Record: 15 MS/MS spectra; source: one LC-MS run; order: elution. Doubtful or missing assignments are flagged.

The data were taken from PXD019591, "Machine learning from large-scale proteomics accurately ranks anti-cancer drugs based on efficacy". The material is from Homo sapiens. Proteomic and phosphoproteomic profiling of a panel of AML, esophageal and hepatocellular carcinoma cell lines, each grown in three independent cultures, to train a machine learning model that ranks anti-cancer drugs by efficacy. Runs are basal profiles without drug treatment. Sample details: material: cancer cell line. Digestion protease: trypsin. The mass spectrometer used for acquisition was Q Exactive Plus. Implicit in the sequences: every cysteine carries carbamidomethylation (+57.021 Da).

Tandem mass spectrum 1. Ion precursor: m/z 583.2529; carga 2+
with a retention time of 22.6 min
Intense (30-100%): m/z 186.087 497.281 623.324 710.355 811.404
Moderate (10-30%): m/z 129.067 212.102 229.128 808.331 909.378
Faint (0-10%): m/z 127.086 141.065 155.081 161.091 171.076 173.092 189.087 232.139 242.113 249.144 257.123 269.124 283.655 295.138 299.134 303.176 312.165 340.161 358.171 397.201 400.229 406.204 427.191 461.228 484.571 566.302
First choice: GAGATSGS(ph)PPAGR (prob. 99%)
Matched peaks: 129.067: b2; 155.081: internal AT-H2O; 161.091: internal TS-CO; 171.076: internal TS-H2O; 173.092: internal AT; 186.087: b3; 189.087: internal TS; 229.128: a4; 232.139: y2; 257.123: b4; 283.655: y6-H3PO4(2+); 303.176: y3; 312.165: y7-H3PO4(2+); 340.161: b5-H2O; 358.171: b5; 400.229: y4; 406.204: y9-H3PO4(2+); 427.191: b6-H2O; 497.281: y5; 566.302: y6-H3PO4; 623.324: y7-H3PO4; 710.355: y8-H3PO4; 808.331: y8; 811.404: y9-H3PO4; 909.378: y9

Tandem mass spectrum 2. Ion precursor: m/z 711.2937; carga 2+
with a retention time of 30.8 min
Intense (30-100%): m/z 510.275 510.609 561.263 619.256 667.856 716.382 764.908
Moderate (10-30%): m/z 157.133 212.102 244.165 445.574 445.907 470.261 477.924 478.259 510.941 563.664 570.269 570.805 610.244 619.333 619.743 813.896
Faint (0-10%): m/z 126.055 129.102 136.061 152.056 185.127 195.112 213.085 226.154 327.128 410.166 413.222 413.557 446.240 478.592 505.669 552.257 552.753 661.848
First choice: KAAS(ph)LT(ph)EDRDR (prob. 60%) or something else (prob. 40%)
Matched peaks: 446.240: y3; 561.263: y4

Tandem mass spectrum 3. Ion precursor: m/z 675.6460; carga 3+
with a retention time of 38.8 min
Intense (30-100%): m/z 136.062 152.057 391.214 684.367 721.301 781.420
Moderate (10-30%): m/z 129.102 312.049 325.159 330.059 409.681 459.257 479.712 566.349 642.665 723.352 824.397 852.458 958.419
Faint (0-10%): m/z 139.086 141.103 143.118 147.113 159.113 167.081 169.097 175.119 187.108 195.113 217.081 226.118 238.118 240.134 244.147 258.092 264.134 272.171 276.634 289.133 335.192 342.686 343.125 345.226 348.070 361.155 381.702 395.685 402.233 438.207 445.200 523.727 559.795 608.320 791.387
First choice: RSS(ph)LQS(ph)PASVAPPQGPGTK (prob. 50%) or RS(ph)SLQS(ph)PASVAPPQGPGTK (prob. 45%)
Matched peaks (best match): 129.102: y1-H2O; 147.113: y1; 342.686: y7(2+); 361.155: b6-H3PO4(2+); 391.214: y8(2+); 402.233: y4; 409.681: b7-H3PO4(2+); 445.200: b8-H3PO4(2+); 459.257: y5; 684.367: y7; 721.301: b6-H3PO4; 781.420: y8; 852.458: y9

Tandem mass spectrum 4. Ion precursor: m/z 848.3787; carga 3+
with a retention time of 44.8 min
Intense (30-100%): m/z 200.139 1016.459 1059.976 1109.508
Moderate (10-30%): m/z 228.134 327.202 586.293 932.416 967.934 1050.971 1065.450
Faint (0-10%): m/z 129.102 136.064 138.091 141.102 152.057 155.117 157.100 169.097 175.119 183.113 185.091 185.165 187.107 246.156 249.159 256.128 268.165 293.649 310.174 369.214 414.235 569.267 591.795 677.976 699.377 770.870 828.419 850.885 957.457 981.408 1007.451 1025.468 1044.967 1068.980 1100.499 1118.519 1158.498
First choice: NLVSPAYCTQES(ph)REEIPGGEAR (prob. 90%) or NLVSPAYCT(ph)QESREEIPGGEAR (prob. 5%)
Matched peaks (best match): 141.102: internal PA-CO; 169.097: internal PA; 175.119: y1; 185.091: internal SP; 187.107: internal VS; 200.139: a2; 228.134: b2; 246.156: y2; 256.128: internal SPA; 268.165: internal IPG; 293.649: y6(2+); 310.174: b3-NH3; 327.202: b3; 414.235: b4; 569.267: y6-NH3; 586.293: y6; 591.795: y11-H3PO4(2+); 699.377: y7; 770.870: y14-H3PO4(2+); 828.419: y8; 850.885: y15-H3PO4(2+); 932.416: y16-H3PO4(2+); 957.457: y9; 967.934: y17-H3PO4(2+); 981.408: y16(2+); 1016.459: y18-H3PO4(2+); 1059.976: y19-H3PO4(2+); 1065.450: y18(2+); 1100.499: b20-H3PO4(2+); 1109.508: y20-H3PO4(2+); 1158.498: y20(2+)

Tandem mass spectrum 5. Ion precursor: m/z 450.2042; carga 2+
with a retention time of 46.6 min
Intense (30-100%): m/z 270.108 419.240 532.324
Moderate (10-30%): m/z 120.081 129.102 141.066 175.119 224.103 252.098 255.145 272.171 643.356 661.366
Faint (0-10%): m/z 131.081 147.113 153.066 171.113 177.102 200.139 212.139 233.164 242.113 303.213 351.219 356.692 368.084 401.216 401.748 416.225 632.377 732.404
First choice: S(ph)AEIFPR (prob. 99%)
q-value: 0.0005
Matched peaks: 120.081: F immonium; 141.066: b2-H3PO4; 175.119: y1; 255.145: y2-NH3; 270.108: b3-H3PO4; 272.171: y2; 368.084: b3; 401.216: prec-H3PO4(2+); 419.240: y3; 532.324: y4; 643.356: y5-H2O; 661.366: y5; 732.404: y6

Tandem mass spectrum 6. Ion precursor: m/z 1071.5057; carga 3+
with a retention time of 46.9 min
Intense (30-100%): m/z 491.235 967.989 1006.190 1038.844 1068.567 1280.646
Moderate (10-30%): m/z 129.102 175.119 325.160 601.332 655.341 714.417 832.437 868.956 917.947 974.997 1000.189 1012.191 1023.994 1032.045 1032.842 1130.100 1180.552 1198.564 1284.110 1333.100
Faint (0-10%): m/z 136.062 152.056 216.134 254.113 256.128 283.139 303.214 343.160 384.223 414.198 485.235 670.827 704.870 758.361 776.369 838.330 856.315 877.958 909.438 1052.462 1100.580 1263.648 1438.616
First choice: (pyro)-QGRPS(ph)PTS(ph)PVKPSSPASKPDGPAELPLTDR (prob. 75%) or (pyro)-QGRPS(ph)PT(ph)SPVKPSSPASKPDGPAELPLTDR (prob. 10%) or something else (prob. 15%)
Matched peaks (best match): 175.119: y1; 216.134: internal SK; 256.128: internal SPA; 325.160: b3; 343.160: internal SSPA; 384.223: internal PASK; 491.235: b5-H3PO4; 601.332: y5; 704.870: y13(2+); 714.417: y6; 832.437: y16(2+); 917.947: b18-H3PO4(2+); 967.989: y19(2+); 1023.994: b20-H3PO4(2+); 1032.045: y20(2+); 1038.844: prec-H3PO4(3+); 1052.462: b10-H3PO4; 1068.567: y10; 1130.100: y22(2+); 1180.552: b11-H3PO4; 1263.648: y25-H3PO4(2+); 1280.646: y12

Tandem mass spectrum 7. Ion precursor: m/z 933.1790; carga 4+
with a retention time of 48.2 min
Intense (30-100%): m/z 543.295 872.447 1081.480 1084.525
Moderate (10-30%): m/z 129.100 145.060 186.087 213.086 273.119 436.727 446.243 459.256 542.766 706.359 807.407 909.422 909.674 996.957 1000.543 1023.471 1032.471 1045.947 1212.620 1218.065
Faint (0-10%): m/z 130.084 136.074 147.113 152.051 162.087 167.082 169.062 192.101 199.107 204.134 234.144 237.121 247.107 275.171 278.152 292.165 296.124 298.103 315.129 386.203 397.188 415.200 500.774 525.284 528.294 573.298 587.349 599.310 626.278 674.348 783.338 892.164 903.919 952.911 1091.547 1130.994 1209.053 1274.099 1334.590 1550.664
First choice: KYTLENKEEGSLS(ph)DTEADAVSGQLPDPTTNPSAGK (prob. 30%) or KYTLENKEEGS(ph)LSDTEADAVSGQLPDPTTNPSAGK (prob. 30%) or KYT(ph)LENKEEGSLSDTEADAVSGQLPDPTTNPSAGK (prob. 25%) or KYTLENKEEGSLSDT(ph)EADAVSGQLPDPTTNPSAGK (prob. 5%)
Matched peaks (best match): 130.084: y1-NH3; 136.074: Y immonium; 145.060: internal GS; 147.113: y1; 186.087: internal GQ; 199.107: internal PT; 204.134: y2; 213.086: internal PD; 273.119: internal SGQ; 275.171: y3; 292.165: b2; 386.203: internal SGQL; 436.727: y9(2+); 459.256: y5; 542.766: y11(2+); 573.298: y6; 599.310: y12(2+); 626.278: internal PDPTTN; 674.348: y7; 783.338: b21(3+); 872.447: y9; 903.919: b16-H3PO4(2+); 952.911: b16(2+); 996.957: b18-H3PO4(2+); 1045.947: b18(2+); 1084.525: y11; 1130.994: b20(2+); 1218.065: b23-H3PO4(2+)

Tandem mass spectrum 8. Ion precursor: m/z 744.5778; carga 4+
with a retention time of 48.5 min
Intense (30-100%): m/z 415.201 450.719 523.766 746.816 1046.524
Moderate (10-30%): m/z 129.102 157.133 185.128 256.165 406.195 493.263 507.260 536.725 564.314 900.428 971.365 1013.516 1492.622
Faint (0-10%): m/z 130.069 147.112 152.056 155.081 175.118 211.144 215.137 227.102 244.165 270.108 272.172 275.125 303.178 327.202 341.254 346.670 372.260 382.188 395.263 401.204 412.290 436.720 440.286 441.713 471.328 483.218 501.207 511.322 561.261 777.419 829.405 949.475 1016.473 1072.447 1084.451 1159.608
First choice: LAALALAS(ph)SENSSSTPEECEEMSEKPK (prob. 20%) or LAALALASS(ph)ENSSSTPEECEEMSEKPK (prob. 15%) or LAALALASSENSSST(ph)PEECEEMSEKPK (prob. 15%) or LAALALASSENSS(ph)STPEECEEMSEKPK (prob. 15%) or something else (prob. 35%)
Matched peaks (best match): 129.102: y1-H2O; 147.112: y1; 157.133: a2; 185.128: b2; 244.165: y2; 256.165: b3; 372.260: y3; 412.290: a5; 440.286: b5; 746.816: y12(2+); 1492.622: y12

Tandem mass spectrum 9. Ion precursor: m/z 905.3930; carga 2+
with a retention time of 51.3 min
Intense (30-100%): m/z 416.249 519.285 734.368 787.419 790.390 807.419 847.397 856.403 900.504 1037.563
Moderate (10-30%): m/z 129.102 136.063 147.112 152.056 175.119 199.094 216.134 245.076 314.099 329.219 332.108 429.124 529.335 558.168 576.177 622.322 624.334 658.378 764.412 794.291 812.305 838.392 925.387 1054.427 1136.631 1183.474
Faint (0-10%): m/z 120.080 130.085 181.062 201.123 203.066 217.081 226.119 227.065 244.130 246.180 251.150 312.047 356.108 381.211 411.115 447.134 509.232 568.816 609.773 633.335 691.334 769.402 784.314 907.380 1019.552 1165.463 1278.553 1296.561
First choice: EDSDEVHLEELSLS(ph)K (prob. 90%) or EDSDEVHLEELS(ph)LSK (prob. 10%)
Matched peaks (best match): 129.102: y1-H2O; 130.085: y1-NH3; 147.112: y1; 201.123: internal LS; 203.066: internal DS; 216.134: y2-H3PO4; 217.081: a2; 227.065: b2-H2O; 245.076: b2; 251.150: internal HL; 314.099: b3-H2O; 329.219: y3-H3PO4; 332.108: b3; 416.249: y4-H3PO4; 429.124: b4-H2O; 447.134: b4; 509.232: internal HLEE; 519.285: y9-H3PO4(2+); 529.335: y5-H3PO4; 558.168: b5-H2O; 568.816: y10-H3PO4(2+); 576.177: b5; 633.335: y11-H3PO4(2+); 658.378: y6-H3PO4; 734.368: y13-H3PO4(2+); 787.419: y7-H3PO4; 794.291: b7-H2O; 812.305: b7; 856.403: prec-H3PO4(2+); 900.504: y8-H3PO4; 907.380: b8-H2O; 925.387: b8; 1037.563: y9-H3PO4; 1054.427: b9; 1136.631: y10-H3PO4; 1165.463: b10-H2O; 1183.474: b10; 1278.553: b11-H2O; 1296.561: b11

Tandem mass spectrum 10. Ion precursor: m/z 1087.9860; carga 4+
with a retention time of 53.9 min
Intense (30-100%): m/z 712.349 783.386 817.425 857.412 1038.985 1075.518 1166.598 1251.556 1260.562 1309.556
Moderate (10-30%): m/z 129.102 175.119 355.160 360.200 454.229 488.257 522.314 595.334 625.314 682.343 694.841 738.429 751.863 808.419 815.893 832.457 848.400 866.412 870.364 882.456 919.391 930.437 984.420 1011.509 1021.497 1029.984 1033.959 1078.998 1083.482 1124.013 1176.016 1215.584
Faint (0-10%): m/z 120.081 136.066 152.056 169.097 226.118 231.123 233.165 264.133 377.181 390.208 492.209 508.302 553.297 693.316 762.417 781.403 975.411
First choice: FLKHS(ph)PPGPSFLNQTPAGEVVEVGDS(ph)DDEQEVASHQANR (prob. 90%)
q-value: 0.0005
Matched peaks: 120.081: F immonium; 169.097: internal PA; 175.119: y1; 226.118: internal PAG; 233.165: a2; 355.160: internal PAGE; 360.200: y3; 454.229: internal PAGEV; 488.257: y4; 508.302: b4-H2O; 553.297: internal PAGEVV; 595.334: b5-H3PO4; 625.314: y5; 693.316: b5; 694.841: b12(2+); 712.349: y6; 751.863: b13(2+); 783.386: y7; 815.893: b14(2+); 817.425: b15-H3PO4(2+); 857.412: b15-H2O(2+); 866.412: b15(2+); 870.364: y16-H3PO4(2+); 882.456: y8; 984.420: y18-H3PO4(2+); 1033.959: y19-H3PO4(2+); 1083.482: prec-H2O(4+); 1260.562: y24-H3PO4(2+); 1309.556: y24(2+)

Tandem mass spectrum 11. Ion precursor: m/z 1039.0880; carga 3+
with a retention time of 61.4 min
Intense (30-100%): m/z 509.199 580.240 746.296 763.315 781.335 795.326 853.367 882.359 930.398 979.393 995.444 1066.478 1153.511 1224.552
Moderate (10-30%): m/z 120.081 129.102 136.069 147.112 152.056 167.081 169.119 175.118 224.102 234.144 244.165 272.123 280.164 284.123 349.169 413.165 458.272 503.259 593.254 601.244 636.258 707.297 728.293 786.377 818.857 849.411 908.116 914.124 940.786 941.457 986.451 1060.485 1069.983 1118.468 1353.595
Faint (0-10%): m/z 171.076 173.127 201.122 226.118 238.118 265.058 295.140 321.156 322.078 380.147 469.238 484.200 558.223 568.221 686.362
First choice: TSTYDNVPS(ph)LPGS(ph)PGEEASALSSQACDSK (prob. 98%)
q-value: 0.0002
Matched peaks: 129.102: y1-H2O; 147.112: y1; 171.076: b2-H2O; 173.127: internal LS-CO; 201.122: internal LS; 234.144: y2; 265.058: internal PS(ph); 272.123: b3-H2O; 284.123: internal PGE; 322.078: internal PGS(ph); 349.169: y3; 380.147: internal TYD; 413.165: internal PGEE; 484.200: internal PGEEA; 509.199: y4; 568.221: b5; 580.240: y5; 781.335: b7; 795.326: y7; 818.857: y16(2+); 853.367: y17-H3PO4(2+); 882.359: y8; 930.398: y19-H3PO4(2+); 979.393: y19(2+); 995.444: y9; 1060.485: b10-H3PO4; 1066.478: y10; 1153.511: y11; 1224.552: y12; 1353.595: y13

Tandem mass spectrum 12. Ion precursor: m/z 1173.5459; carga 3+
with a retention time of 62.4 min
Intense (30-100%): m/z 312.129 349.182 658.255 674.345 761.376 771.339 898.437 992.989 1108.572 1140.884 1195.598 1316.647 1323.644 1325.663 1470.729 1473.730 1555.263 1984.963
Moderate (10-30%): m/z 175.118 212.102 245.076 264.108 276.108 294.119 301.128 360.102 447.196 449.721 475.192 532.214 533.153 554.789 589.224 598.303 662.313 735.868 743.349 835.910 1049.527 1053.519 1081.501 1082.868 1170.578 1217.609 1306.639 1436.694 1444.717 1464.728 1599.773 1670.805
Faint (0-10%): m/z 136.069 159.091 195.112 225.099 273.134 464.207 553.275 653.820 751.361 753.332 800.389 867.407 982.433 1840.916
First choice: SSHYGGS(ph)LPNVNQIGSGLAEFQSPLHSPLDSSR (prob. 99%)
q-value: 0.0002
Matched peaks: 175.118: y1; 212.102: internal PN; 225.099: internal SH; 273.134: internal HY-CO; 294.119: b3-H2O; 301.128: internal HY; 312.129: b3; 349.182: y3; 447.196: a4; 449.721: y8(2+); 464.207: y4; 475.192: b4; 532.214: b5; 553.275: internal PNVNQ; 554.789: y10(2+); 598.303: y11(2+); 653.820: y12-NH3(2+); 658.255: b7-H3PO4; 674.345: y6; 735.868: y13(2+); 761.376: y7; 771.339: b8-H3PO4; 800.389: y14(2+); 835.910: y15(2+); 898.437: y8; 982.433: b10-H3PO4; 992.989: y19(2+); 1049.527: y20(2+); 1081.501: b11-H3PO4; 1108.572: y10; 1140.884: prec-H3PO4(3+); 1170.578: y22(2+); 1195.598: y11; 1306.639: y12-NH3; 1316.647: y25-H2O(2+); 1325.663: y25(2+); 1436.694: b14-H3PO4; 1470.729: y13; 1473.730: y29-H3PO4(2+); 1555.263: y30-H3PO4(2+); 1599.773: y14; 1670.805: y15; 1840.916: y17; 1984.963: y19

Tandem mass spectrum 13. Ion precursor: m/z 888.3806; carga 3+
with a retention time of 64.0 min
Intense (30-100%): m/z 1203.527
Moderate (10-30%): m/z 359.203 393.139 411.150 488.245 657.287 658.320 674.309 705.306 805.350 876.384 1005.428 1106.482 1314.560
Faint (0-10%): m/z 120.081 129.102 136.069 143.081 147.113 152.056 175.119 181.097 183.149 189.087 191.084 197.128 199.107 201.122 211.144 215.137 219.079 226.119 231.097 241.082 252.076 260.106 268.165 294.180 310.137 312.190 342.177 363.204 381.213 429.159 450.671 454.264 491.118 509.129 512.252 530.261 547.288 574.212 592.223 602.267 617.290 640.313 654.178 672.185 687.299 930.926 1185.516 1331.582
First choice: EES(ph)TYLPLTSMQPTEAMGEEPSR (prob. 70%) or EEST(ph)YLPLTSMQPTEAMGEEPSR (prob. 25%)
Matched peaks (best match): 175.119: y1; 181.097: internal PT-H2O; 183.149: internal LP-CO; 189.087: internal TS; 191.084: internal SM-CO; 197.128: internal LT-H2O; 199.107: internal PT; 211.144: internal LP; 215.137: internal LT; 219.079: internal SM; 226.119: internal QP; 231.097: a2; 241.082: b2-H2O; 260.106: internal MQ; 294.180: internal PLT-H2O; 312.190: internal PLT; 342.177: y3-NH3; 359.203: y3; 429.159: b4-H3PO4; 488.245: y4; 509.129: b4-H2O; 530.261: internal PLTSM; 592.223: b5-H3PO4; 602.267: y11(2+); 617.290: y5; 657.287: y6-NH3; 658.320: internal PLTSMQ; 672.185: b5-H2O; 674.309: y6; 705.306: b6-H3PO4; 805.350: y7; 876.384: y8; 930.926: y17(2+); 1005.428: y9; 1106.482: y10; 1185.516: y11-H2O; 1203.527: y11; 1314.560: y12-NH3; 1331.582: y12

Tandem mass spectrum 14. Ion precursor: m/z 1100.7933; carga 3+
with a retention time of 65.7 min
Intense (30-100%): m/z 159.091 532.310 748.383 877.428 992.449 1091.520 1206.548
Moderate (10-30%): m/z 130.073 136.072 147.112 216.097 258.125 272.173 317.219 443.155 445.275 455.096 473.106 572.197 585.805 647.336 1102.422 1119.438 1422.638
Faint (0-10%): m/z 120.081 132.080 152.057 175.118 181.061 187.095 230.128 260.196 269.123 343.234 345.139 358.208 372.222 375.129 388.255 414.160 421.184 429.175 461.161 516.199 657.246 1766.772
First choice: WAYNNSDGGTAWISQES(ph)FDVDETDSGAGLK (prob. 65%) or WAYNNSDGGTAWIS(ph)QESFDVDETDSGAGLK (prob. 15%) or WAYNNS(ph)DGGTAWISQESFDVDETDSGAGLK (prob. 10%)
Matched peaks (best match): 120.081: F immonium; 147.112: y1; 159.091: W immonium; 216.097: internal SQ; 230.128: a2; 258.125: b2; 260.196: y2; 317.219: y3; 345.139: internal SQE; 388.255: y4; 421.184: b3; 445.275: y5; 532.310: y6; 647.336: y7; 748.383: y8; 877.428: y9; 992.449: y10; 1091.520: y11; 1119.438: b11-H2O; 1206.548: y12; 1422.638: y14-H3PO4; 1766.772: y17-H3PO4

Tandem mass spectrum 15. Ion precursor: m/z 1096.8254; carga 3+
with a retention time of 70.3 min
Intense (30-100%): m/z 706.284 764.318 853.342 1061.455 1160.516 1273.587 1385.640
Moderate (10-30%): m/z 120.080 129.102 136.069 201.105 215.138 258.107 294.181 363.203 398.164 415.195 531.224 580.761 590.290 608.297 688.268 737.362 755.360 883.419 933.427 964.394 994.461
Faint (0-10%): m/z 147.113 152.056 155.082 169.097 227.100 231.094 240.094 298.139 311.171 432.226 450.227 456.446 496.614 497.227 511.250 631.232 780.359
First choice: EESFRDPAEVLGTGAEVDYLEQFGTSS(ph)FK (prob. 75%) or EESFRDPAEVLGTGAEVDYLEQFGTS(ph)SFK (prob. 15%) or something else (prob. 10%)
Matched peaks (best match): 120.080: F immonium; 129.102: y1-H2O; 147.113: y1; 169.097: internal PA; 231.094: y3(2+); 258.107: internal EQ; 294.181: y2; 298.139: internal PAE; 363.203: y3-H3PO4; 450.227: y4-H3PO4; 531.224: b9(2+); 580.761: b10(2+); 608.297: y6-H3PO4; 688.268: y6-H2O; 706.284: y6; 755.360: y7-H3PO4; 764.318: b6; 780.359: b15(2+); 853.342: y7; 883.419: y8-H3PO4; 964.394: y8-NH3; 1061.455: b9; 1160.516: b10; 1273.587: b11